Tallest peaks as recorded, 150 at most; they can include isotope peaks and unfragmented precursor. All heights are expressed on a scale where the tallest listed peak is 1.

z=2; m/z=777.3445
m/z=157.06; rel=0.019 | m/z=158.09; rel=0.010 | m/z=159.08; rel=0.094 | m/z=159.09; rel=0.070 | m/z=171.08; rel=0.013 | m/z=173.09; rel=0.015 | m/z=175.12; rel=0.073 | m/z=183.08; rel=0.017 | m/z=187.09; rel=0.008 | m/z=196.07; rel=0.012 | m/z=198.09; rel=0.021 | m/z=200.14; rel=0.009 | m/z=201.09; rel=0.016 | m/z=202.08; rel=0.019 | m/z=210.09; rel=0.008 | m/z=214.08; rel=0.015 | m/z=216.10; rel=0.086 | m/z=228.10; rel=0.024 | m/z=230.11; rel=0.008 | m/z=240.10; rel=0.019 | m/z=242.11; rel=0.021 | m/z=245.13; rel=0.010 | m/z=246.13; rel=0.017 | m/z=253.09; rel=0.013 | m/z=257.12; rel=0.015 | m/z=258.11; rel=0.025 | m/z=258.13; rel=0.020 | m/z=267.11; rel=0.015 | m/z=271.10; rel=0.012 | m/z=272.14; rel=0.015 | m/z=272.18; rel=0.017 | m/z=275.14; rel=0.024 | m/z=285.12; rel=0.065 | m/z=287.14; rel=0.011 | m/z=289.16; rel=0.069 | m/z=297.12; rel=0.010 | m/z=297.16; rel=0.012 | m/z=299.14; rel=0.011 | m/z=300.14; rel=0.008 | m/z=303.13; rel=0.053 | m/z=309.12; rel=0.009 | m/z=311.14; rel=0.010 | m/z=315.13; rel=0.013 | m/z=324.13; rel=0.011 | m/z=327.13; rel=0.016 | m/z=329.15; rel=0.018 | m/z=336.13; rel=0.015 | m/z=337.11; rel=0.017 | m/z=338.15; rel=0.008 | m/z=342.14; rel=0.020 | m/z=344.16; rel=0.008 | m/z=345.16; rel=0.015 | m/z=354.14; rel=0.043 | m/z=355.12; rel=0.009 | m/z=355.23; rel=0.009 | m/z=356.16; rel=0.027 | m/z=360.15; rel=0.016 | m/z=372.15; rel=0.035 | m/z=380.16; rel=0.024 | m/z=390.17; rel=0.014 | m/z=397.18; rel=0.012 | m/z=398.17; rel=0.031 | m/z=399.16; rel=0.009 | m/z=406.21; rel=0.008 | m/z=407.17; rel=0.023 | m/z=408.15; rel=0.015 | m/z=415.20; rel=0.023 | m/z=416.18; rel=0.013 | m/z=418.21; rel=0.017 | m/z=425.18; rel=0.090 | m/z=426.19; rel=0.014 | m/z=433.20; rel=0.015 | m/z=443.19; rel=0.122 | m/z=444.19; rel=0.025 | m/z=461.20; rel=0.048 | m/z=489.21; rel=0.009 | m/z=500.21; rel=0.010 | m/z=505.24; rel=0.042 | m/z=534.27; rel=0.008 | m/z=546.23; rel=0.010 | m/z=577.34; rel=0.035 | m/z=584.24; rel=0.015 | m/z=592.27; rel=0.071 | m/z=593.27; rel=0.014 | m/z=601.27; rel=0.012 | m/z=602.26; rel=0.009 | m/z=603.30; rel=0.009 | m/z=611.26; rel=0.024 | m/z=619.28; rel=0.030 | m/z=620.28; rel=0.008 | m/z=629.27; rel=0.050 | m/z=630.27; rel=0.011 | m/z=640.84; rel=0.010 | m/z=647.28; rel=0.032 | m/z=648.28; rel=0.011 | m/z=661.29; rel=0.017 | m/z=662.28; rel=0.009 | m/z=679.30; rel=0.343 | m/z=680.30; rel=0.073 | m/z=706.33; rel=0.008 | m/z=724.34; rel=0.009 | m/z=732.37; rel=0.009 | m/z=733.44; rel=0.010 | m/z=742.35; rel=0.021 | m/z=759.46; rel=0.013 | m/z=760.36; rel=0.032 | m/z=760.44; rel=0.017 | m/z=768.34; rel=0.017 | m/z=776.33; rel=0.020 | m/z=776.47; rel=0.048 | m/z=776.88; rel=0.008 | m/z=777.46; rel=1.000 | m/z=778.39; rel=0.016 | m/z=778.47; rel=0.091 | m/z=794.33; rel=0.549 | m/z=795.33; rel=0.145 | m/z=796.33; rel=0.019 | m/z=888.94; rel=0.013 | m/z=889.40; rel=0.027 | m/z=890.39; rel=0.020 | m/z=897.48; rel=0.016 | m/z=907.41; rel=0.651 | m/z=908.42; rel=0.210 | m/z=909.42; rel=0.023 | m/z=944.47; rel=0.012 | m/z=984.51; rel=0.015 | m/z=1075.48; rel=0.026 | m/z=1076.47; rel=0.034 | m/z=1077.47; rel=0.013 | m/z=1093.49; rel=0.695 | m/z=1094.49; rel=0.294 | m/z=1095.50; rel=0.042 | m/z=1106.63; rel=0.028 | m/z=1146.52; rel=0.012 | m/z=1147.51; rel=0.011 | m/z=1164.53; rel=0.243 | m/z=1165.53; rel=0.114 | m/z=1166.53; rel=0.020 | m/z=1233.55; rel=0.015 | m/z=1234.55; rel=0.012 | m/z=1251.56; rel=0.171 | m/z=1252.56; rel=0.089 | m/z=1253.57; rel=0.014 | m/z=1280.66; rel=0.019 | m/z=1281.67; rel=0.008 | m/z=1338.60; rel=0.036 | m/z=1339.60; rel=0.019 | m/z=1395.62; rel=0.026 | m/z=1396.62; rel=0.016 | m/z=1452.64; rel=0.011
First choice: TGGSSAWLDSSSENR
Probability: 99%
PTMs: none
Molecular formula: C62H96N20O27
Precursor mass error: -0.6 ppm
Share of listed intensity explained: 68%
Bond coverage: 14 of 14
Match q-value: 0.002
Protein match: Mitochondrial antiviral-signaling protein (MAVS, Q7Z434)
Position in protein: 398-412
Organism: Homo sapiens
Marked peaks: 175.12 y1+, 289.16 y2+, 418.21 y3+, 505.24 y4+, 592.27 y5+, 679.30 y6+, 794.33 y7+, 907.41 y8+, 1093.49 y9+, 1164.53 y10+, 1251.56 y11+, 1338.60 y12+, 1395.62 y13+, 1452.64 y14+, 159.08 b2+, 216.10 b3+, 303.13 b4+, 390.17 b5+, 461.20 b6+, 647.28 b7+, 760.36 b8+, 158.09 y1-NH3+, 272.14 y2-NH3+, 661.29 y6-H2O+, 662.28 y6-NH3+, 889.40 y8-H2O+, 1075.48 y9-H2O+, 1076.47 y9-NH3+, 1146.52 y10-H2O+, 1233.55 y11-H2O+, 198.09 b3-H2O+, 285.12 b4-H2O+, 372.15 b5-H2O+, 443.19 b6-H2O+, 629.27 b7-H2O+, 742.35 b8-H2O+, 275.14 a4+, 433.20 a6+, 619.28 a7+, 732.37 a8+, 768.34 p-H2O++, 202.08 int(GGS), 258.13 int(AW), 415.20 int(WLD), 159.09 W immonium, 444.19 b6-H2O+ 13C, 593.27 y5+ 13C, 620.28 a7+ 13C, 630.27 b7-H2O+ 13C, 648.28 b7+ 13C, 680.30 y6+ 13C, 795.33 y7+ 13C, 796.33 y7+ 13C2, 908.42 y8+ 13C, 909.42 y8+ 13C2, 1077.47 y9-NH3+ 13C, 1094.49 y9+ 13C, 1095.50 y9+ 13C2, 1165.53 y10+ 13C, 1166.53 y10+ 13C2, 1234.55 y11-H2O+ 13C, 1252.56 y11+ 13C, 1253.57 y11+ 13C2, 1339.60 y12+ 13C, 1396.62 y13+ 13C

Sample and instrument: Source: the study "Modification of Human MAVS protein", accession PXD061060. Sample organism: Homo sapiens. The study maps succination sites on the human MAVS protein. MAVS was expressed in HEK293 cells, immunoprecipitated, gel-purified and digested with trypsin for LC-MS/MS identification of modified residues. Recorded for this sample: strain: HEK293; material: immunoprecipitated MAVS protein gel band; genotype: MAVS overexpression (plasmid transfection); time: 24 h after transfection; extract: MAVS immunoprecipitation, in-gel trypsin digest. Digestion was done with trypsin. The measurements used Orbitrap Exploris 480 as the mass spectrometer and HCD for fragmentation.